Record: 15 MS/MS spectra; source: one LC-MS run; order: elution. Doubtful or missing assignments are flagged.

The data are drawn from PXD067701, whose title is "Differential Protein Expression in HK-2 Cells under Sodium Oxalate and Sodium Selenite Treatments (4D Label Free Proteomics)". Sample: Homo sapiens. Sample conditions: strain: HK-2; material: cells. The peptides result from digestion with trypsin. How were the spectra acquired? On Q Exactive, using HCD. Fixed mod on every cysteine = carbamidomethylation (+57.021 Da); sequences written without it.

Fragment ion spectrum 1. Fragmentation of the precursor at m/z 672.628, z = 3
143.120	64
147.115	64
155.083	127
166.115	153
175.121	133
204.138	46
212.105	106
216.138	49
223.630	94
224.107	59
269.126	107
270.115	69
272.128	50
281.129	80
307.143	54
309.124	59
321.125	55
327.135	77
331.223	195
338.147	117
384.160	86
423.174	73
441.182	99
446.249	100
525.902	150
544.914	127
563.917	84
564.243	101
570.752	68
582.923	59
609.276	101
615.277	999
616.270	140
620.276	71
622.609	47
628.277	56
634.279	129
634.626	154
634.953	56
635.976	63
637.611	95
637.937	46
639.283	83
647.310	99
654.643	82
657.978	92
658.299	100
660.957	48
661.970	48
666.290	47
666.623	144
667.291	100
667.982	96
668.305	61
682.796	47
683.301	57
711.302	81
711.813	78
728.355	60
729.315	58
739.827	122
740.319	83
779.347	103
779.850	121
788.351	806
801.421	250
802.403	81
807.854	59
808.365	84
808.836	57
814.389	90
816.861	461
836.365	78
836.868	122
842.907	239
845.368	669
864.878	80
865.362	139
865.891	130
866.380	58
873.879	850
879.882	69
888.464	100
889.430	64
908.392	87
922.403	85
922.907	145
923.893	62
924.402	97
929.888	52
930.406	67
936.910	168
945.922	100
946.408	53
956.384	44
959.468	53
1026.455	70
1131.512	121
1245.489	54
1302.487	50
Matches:
1) DGPGGGPGGSHMGGNYGDDRR [0.99]
Mods: none
Calculated mass: 2014.8300 Da
Matched intensity: 56%
Protein: RNA-binding protein FUS (FUS, P35637)
Stretches of unproven order: M12-D18
Ions assigned:
166.115,y2^2+
175.121,y1
212.105,int(GPG)
223.630,y3^2+
269.126,int(GPGG)
270.115,b3
309.124,b4-H2O
327.135,b4
331.223,y2
384.160,b5
423.174,b6-H2O
441.182,b6
446.249,y3
570.752,y10^2+
582.923,y18^3+
615.277,y19^3+
634.279,y20^3+
639.283,y11^2+
666.623,precursor-H2O^3+
682.796,y12^2+
683.301,y12^2+ 13C
711.302,y13^2+
739.827,y14^2+
779.347,y15-H2O^2+
779.850,y15-NH3^2+
788.351,y15^2+
807.854,y16-H2O^2+
816.861,y16^2+
836.365,y17-H2O^2+
836.868,y17-NH3^2+
845.368,y17^2+
864.878,y18-H2O^2+
865.362,y18-NH3^2+
873.879,y18^2+
922.403,y19^2+
922.907,y19^2+ 13C

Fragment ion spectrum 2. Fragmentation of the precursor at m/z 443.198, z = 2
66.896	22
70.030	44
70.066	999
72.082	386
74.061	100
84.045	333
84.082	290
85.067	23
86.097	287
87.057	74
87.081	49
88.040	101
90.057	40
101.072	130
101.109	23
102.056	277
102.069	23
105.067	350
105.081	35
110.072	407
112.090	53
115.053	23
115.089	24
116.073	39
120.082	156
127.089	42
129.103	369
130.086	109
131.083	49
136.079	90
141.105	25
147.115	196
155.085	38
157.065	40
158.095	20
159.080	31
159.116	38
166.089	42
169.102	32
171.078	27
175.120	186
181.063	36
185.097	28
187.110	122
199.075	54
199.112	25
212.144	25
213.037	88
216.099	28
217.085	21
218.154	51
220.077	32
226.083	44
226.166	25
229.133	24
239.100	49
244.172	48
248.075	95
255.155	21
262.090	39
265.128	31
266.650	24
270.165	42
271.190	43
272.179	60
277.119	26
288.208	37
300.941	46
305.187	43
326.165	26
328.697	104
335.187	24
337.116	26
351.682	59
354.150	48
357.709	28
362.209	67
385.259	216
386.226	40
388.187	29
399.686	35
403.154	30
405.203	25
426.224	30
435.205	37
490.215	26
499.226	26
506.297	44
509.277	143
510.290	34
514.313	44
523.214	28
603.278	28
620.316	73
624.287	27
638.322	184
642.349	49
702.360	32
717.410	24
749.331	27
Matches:
1) SCEFGSAK [0.90]
Mods: only the fixed ones
Calculated mass: 884.3698 Da
Matched intensity: 29%
Protein: Isoform B of Solute carrier family 25 member 3 (SLC25A3, Q00325-2)
Stretches of unproven order: none
Ions assigned:
84.045,imm E-H2O
84.082,imm K-NH3
101.109,imm K
102.056,imm E
120.082,imm F
129.103,y1-H2O
130.086,y1-NH3
147.115,y1
218.154,y2
220.077,a2
248.075,b2
305.187,y3
362.209,y4
399.686,y7^2+
509.277,y5
620.316,y6-H2O
638.322,y6

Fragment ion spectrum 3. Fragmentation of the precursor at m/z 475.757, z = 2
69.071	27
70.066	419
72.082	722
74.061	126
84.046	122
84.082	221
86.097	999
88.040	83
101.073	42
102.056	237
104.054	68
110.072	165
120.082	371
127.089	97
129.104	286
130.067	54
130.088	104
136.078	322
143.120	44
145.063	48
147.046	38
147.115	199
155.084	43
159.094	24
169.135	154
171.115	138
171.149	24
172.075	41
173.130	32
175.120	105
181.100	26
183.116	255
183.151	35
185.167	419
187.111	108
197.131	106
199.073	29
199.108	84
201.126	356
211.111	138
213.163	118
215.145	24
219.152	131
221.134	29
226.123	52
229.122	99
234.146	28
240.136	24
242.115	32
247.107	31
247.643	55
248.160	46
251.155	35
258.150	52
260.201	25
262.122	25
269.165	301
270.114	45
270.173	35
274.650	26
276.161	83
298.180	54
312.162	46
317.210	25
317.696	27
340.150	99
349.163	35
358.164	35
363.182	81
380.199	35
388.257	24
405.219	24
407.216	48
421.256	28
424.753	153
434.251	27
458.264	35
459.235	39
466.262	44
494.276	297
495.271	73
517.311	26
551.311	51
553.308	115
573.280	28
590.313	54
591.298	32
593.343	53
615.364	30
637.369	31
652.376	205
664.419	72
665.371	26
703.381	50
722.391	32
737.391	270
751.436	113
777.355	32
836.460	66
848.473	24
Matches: no confident match

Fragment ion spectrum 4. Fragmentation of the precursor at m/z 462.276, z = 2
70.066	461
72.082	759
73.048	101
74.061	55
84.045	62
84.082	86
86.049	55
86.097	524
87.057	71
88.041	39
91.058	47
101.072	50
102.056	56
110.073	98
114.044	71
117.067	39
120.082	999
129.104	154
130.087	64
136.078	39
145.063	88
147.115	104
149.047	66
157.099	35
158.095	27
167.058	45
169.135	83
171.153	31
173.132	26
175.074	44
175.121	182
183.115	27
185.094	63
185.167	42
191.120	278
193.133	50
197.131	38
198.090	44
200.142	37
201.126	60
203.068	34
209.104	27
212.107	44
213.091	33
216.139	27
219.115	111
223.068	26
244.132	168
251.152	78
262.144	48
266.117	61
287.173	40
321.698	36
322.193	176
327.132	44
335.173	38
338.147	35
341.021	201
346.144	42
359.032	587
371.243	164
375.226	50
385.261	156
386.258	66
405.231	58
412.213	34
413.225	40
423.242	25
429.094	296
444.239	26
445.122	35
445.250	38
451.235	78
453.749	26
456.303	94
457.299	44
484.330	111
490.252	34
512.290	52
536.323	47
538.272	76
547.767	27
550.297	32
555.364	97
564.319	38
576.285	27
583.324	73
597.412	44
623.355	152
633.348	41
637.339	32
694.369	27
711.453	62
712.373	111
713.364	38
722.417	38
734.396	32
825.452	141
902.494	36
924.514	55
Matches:
1) DPNIIPVR [0.45]
Ions assigned:
70.066,imm P
72.082,imm V
86.097,imm L/I
87.057,imm N
88.041,a1
158.095,y1-NH3
175.121,y1
185.094,a2
213.091,b2
327.132,b3
371.243,y3
484.330,y4
597.412,y5
711.453,y6

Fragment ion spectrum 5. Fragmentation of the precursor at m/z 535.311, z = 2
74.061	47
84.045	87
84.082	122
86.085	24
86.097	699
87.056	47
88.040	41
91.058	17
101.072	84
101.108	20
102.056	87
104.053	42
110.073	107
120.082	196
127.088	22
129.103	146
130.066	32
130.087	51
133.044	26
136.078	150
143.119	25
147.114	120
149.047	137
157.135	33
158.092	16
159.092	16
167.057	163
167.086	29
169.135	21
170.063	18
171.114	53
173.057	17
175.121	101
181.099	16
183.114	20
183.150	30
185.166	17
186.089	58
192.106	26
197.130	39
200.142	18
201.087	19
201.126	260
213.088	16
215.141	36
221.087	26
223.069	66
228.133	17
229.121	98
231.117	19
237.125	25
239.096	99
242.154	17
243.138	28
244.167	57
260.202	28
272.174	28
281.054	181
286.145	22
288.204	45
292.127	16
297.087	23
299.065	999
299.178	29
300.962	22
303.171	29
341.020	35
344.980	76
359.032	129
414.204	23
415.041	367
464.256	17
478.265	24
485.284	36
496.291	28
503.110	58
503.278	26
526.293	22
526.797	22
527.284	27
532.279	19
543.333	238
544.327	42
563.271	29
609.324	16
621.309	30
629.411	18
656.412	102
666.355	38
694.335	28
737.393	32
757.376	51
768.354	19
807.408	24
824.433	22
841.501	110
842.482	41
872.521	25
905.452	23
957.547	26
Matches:
1) DLGQLPTGIR [0.50]
Ions assigned:
74.061,imm T
84.045,imm Q-NH3
86.097,imm L/I
88.040,a1
101.072,imm Q
175.121,y1
201.126,a2
229.121,b2
286.145,b3
288.204,y2
414.204,b4
526.797,precursor-NH3^2+
527.284,b5
543.333,y5
656.412,y6
841.501,y8

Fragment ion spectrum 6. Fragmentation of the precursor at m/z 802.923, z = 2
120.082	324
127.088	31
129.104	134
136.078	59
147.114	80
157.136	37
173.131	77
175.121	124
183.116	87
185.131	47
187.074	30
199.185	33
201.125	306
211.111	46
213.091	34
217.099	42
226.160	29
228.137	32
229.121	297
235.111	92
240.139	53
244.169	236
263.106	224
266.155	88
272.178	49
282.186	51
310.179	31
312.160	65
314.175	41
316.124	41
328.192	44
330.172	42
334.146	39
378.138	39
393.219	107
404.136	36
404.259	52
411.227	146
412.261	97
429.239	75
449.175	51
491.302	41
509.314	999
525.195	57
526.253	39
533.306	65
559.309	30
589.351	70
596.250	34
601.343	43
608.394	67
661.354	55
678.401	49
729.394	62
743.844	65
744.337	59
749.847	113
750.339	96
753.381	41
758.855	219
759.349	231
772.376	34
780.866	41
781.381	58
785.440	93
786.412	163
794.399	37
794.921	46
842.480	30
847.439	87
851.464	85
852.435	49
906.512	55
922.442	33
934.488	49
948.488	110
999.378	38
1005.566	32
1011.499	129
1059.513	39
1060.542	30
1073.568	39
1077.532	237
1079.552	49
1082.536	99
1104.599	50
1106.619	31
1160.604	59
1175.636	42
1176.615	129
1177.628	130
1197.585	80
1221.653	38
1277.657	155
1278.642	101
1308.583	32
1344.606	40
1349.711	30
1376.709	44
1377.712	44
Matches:
1) EVVTVETWQEGSLK [0.99]
Mods: none
Calculated mass: 1603.8094 Da
Matched intensity: 25%
Protein: Glutathione S-transferase P (GSTP1, P09211)
Stretches of unproven order: E1-V2, Q9-E10, G11-L13
Ions assigned:
129.104,y1-H2O
147.114,y1
201.125,a2
211.111,b2-H2O
229.121,b2
310.179,b3-H2O
312.160,int(TVE-H2O)
328.192,b3
330.172,int(TVE)
404.259,y4
411.227,b4-H2O
429.239,b4
661.354,y6
729.394,y13-H2O^2+
794.399,precursor-NH3^2+
847.439,y7
948.488,y8
1059.513,y9-H2O
1077.532,y9
1277.657,y11
1376.709,y12
1377.712,y12 13C

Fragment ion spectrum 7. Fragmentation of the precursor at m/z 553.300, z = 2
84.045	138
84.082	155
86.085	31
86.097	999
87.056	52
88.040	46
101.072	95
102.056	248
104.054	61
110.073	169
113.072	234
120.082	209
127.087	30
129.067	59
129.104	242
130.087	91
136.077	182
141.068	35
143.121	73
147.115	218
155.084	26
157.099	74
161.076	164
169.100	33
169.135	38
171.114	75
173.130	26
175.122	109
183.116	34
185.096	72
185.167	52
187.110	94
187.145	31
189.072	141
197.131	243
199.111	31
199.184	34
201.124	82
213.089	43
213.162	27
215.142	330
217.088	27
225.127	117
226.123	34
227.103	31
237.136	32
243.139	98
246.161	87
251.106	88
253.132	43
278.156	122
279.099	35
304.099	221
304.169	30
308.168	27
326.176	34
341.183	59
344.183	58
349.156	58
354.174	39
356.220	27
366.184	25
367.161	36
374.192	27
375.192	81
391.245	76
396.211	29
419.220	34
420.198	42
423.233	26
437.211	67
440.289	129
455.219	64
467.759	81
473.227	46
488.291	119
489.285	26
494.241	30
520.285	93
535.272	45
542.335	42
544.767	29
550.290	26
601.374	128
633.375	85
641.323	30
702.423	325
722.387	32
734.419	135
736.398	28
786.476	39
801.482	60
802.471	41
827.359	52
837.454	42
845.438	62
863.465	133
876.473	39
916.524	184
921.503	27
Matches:
1) ELETLEIMK [0.99]
Mods: none
Calculated mass: 1104.5737 Da
Matched intensity: 40%
Protein: Pyruvate dehydrogenase phosphatase regulatory subunit, mitochondrial (PDPR, Q8NCN5)
Stretches of unproven order: E1-L2
Ions assigned:
84.045,imm E-H2O
84.082,imm K-NH3
86.097,imm L/I
102.056,a1
104.054,imm M
129.104,y1-H2O
130.087,y1-NH3
147.115,y1
215.142,a2
225.127,b2-H2O
243.139,b2
278.156,y2
344.183,a3
354.174,b3-H2O
356.220,int(LEI)
391.245,y3
423.233,y7-H2O^2+
455.219,b4-H2O
473.227,b4
520.285,y4
633.375,y5
734.419,y6
863.465,y7

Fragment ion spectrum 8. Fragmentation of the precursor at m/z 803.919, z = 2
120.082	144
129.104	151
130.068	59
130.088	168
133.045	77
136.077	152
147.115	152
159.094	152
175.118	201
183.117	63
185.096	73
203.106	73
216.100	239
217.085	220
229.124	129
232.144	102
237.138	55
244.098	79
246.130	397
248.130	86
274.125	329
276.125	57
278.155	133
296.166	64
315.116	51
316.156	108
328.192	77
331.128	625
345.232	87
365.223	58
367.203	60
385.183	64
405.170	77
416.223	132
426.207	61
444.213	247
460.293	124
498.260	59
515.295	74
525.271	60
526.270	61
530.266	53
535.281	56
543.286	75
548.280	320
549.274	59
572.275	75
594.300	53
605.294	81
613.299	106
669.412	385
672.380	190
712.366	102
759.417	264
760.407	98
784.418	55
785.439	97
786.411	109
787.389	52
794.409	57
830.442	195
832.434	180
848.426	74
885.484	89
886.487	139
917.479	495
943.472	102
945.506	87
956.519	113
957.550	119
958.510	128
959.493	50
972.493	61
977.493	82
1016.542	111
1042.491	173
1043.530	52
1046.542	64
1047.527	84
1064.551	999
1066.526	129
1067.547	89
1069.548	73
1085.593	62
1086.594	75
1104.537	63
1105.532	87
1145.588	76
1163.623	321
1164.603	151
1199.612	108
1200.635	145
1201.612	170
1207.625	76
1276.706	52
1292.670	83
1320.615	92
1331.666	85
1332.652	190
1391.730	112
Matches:
1) SQDLVFSASPDATIR [0.99]
Mods: none
Calculated mass: 1605.7999 Da
Matched intensity: 37%
Protein: Pre-mRNA-processing factor 19 (PRPF19, Q9UMS4)
Stretches of unproven order: P10-D11, A12-I14
Ions assigned:
120.082,imm F
175.118,y1
216.100,b2
328.192,int(DLV)
331.128,b3
426.207,b4-H2O
444.213,b4
460.293,y4
498.260,int(PDATI)
525.271,b5-H2O
543.286,b5
672.380,y6
759.417,y7
760.407,y14^2+
830.442,y8
848.426,b8
917.479,y9
1046.542,y10-H2O
1047.527,y10-NH3
1064.551,y10
1163.623,y11
1276.706,y12
1391.730,y13

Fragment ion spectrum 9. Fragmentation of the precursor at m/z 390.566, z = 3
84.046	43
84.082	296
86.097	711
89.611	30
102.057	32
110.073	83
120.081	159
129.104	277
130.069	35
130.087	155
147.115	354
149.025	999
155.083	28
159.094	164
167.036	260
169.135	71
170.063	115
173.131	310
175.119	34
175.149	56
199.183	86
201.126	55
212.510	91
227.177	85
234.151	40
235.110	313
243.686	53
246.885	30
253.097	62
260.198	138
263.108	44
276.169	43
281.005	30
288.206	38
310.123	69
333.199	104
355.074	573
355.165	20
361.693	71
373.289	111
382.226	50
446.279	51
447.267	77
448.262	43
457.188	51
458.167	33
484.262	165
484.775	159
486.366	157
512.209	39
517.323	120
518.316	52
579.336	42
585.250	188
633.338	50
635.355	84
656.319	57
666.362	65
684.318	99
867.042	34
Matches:
1) DHGFAGVILIK [0.99]
Mods: none
Calculated mass: 1168.6604 Da
Matched intensity: 38%
Protein: F-actin-capping protein subunit beta (CAPZB, P47756)
Stretches of unproven order: D1-H2, A5-G6
Ions assigned:
84.082,imm K-NH3
86.097,imm L/I
110.073,imm H
120.081,imm F
129.104,y1-H2O
130.087,y1-NH3
147.115,y1
243.686,y4^2+
253.097,b2
260.198,y2
310.123,b3
373.289,y3
457.188,b4
486.366,y4
585.250,b6
656.319,a7
684.318,b7

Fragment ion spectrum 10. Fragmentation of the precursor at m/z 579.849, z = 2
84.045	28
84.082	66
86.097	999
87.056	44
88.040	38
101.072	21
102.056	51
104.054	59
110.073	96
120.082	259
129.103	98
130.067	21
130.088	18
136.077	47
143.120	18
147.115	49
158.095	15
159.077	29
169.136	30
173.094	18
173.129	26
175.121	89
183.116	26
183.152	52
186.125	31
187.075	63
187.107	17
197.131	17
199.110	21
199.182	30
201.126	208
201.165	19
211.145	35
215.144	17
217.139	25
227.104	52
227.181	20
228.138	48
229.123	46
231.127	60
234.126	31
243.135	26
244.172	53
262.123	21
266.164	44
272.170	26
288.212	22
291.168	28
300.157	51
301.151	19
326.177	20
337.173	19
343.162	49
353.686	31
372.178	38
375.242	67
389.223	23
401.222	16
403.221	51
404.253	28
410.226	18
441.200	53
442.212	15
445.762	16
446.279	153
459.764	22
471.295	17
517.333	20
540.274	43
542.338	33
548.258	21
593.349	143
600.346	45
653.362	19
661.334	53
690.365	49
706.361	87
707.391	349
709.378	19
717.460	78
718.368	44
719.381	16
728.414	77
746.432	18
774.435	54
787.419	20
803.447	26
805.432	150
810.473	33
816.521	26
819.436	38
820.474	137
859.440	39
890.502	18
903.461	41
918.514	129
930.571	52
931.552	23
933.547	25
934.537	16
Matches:
1) DINVTVLIGSK [0.85]
Mods: none
Calculated mass: 1157.6656 Da
Matched intensity: 32%
Protein: RAD50-interacting protein 1 (RINT1, Q6NUQ1)
Stretches of unproven order: D1-I2, T5-V6, G9-S10
Ions assigned:
84.082,imm K-NH3
86.097,imm L/I
87.056,imm N
88.040,a1
129.103,y1-H2O
130.088,y1-NH3
147.115,y1
201.126,a2
229.123,b2
291.168,y3
343.162,b3
404.253,y4
517.333,y5
717.460,y7
816.521,y8
930.571,y9

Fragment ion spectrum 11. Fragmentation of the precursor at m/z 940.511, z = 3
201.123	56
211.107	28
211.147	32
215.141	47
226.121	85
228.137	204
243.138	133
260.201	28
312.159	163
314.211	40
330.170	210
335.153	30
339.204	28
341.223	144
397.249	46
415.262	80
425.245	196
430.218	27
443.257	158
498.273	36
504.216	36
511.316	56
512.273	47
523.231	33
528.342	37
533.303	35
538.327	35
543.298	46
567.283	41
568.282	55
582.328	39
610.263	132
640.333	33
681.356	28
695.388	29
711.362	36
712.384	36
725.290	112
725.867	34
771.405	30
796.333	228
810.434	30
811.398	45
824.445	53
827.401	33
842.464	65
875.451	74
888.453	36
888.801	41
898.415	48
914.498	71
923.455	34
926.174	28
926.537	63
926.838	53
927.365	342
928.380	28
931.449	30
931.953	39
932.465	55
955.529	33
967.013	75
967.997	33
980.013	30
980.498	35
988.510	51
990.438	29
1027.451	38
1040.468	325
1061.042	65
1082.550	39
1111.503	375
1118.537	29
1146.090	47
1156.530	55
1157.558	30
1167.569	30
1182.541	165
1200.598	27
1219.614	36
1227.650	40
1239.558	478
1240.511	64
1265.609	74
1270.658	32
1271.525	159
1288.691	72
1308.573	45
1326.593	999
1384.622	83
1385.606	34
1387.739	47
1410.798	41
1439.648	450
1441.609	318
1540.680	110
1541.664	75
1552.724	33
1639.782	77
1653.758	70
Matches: none found

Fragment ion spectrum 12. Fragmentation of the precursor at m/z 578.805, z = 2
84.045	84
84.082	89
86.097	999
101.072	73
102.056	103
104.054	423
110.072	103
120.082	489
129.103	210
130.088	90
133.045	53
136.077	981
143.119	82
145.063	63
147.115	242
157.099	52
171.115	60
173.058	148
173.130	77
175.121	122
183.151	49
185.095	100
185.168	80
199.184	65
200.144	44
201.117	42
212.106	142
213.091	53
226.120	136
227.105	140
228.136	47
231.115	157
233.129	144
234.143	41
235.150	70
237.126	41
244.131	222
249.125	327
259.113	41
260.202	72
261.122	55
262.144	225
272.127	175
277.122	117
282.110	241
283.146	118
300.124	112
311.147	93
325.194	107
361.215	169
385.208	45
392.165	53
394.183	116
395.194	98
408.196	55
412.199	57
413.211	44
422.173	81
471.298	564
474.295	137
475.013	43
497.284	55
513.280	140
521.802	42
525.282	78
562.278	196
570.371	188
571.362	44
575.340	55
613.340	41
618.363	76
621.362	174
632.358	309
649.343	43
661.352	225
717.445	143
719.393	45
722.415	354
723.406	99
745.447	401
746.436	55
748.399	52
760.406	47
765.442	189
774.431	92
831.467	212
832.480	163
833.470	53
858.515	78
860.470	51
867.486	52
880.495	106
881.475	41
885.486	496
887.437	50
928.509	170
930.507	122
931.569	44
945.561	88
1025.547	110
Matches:
1) MPYFIQVMK [0.60]
Ions assigned:
84.045,imm Q-NH3
84.082,imm K-NH3
86.097,imm L/I
101.072,imm Q
104.054,imm M
120.082,imm F
129.103,y1-H2O
130.088,y1-NH3
136.077,imm Y
147.115,y1
261.122,y2-NH3
392.165,b3
408.196,int(PYF)
513.280,y8^2+
618.363,y5
748.399,y6-NH3
765.442,y6
928.509,y7
1025.547,y8

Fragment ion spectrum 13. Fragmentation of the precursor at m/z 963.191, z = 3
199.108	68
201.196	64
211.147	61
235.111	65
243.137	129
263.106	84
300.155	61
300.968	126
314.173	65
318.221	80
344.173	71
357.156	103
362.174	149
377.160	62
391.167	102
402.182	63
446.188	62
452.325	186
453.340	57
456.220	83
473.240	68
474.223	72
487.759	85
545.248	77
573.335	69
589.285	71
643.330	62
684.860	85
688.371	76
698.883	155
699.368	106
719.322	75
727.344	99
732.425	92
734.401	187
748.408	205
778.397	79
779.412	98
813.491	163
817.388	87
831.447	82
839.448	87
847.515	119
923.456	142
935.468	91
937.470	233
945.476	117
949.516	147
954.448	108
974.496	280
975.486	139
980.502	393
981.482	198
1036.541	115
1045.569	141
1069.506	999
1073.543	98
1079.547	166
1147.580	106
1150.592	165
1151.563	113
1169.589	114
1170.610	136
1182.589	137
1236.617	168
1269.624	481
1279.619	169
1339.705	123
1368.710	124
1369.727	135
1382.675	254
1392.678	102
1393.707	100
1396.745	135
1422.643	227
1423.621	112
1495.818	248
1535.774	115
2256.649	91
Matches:
1) KPLLPYTPGSDVAGVIEAVGDNASAFK(carb)K [0.25]
2) KPLLPYTPGSDVAGVIEAVGDNASAFKK(carb) [0.10]
The doubt is over which residue is modified.
Ions assigned for the leading candidate:
300.155,int(EAV)
314.173,int(IEA)
452.325,b4
698.883,b14^2+
748.408,b15^2+
813.491,b7
923.456,y8
980.502,y20-H2O^2+
1079.547,y10
1150.592,y11
1279.619,y12
1339.705,b13
1396.745,b14
1495.818,b15

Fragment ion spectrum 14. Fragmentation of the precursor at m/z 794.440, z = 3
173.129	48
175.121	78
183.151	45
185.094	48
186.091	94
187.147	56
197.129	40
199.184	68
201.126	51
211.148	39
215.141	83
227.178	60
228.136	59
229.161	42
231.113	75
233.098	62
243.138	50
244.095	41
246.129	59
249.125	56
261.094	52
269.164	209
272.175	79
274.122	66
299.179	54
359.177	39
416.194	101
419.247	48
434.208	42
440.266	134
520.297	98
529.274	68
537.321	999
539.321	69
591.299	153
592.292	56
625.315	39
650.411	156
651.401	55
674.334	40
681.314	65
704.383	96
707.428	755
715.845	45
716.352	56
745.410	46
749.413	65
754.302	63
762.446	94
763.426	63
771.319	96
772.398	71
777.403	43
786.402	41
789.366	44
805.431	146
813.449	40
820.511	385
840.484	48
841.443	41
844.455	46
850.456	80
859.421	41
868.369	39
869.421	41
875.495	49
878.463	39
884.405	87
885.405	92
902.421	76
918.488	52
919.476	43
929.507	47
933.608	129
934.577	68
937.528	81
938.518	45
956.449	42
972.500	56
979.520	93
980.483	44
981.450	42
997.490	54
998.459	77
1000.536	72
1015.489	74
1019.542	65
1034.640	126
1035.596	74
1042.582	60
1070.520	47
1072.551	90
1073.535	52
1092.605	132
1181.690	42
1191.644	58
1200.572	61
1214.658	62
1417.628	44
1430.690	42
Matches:
1) EMAGDNK(carb)LLGQFTLIGIPPAPR [0.80]
Ions assigned:
175.121,y1
183.151,int(IP-CO)
186.091,int(GQ)
187.147,int(TL-CO)
197.129,int(TL-H2O)
199.184,int(LL-CO)
211.148,int(IP)
215.141,int(TL)
227.178,int(LL)
231.113,int(FT-H2O)
233.098,a2
244.095,int(AGD)
249.125,int(FT)
261.094,b2
269.164,y5^2+
272.175,y2
434.208,int(GQFT)
440.266,y4
520.297,y5-NH3
537.321,y5
592.292,b11-NH3^2+
650.411,y6
674.334,b12^2+
707.428,y7
715.845,b13-H2O^2+
716.352,b13-NH3^2+
771.319,b7-H2O
772.398,b14-H2O^2+
820.511,y8
884.405,b8-H2O
885.405,b8-H2O 13C
902.421,b8
933.608,y9
997.490,b9-H2O
998.459,b9-NH3
1015.489,b9
1034.640,y10
1200.572,b11
1430.690,b13-H2O

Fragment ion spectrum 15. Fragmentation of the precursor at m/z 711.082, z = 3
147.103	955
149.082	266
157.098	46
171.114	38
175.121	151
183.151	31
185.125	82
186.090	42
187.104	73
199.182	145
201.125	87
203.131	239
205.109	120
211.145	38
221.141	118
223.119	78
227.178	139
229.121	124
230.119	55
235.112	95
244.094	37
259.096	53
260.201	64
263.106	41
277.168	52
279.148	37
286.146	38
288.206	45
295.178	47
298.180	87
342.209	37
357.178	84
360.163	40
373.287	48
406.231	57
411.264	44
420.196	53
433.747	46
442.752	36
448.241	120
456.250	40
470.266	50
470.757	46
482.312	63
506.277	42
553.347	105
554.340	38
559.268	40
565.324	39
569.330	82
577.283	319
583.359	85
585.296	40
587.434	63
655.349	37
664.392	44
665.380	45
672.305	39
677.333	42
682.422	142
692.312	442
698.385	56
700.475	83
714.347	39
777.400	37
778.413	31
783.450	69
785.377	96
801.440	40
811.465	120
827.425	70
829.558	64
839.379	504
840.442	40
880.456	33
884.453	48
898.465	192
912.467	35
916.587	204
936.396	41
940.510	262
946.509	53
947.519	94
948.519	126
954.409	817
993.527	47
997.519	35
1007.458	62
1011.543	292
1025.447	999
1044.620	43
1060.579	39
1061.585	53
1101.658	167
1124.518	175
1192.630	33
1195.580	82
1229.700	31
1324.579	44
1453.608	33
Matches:
1) SPLLAAFTTQGQSELTLLLK [0.75]
Ions assigned:
157.098,a2
260.201,y2
298.180,b3
373.287,y3
411.264,b4
553.347,b6
783.450,b8-H2O
801.440,b8
829.558,y7
916.587,y8
1044.620,y9
1101.658,y10
1229.700,y11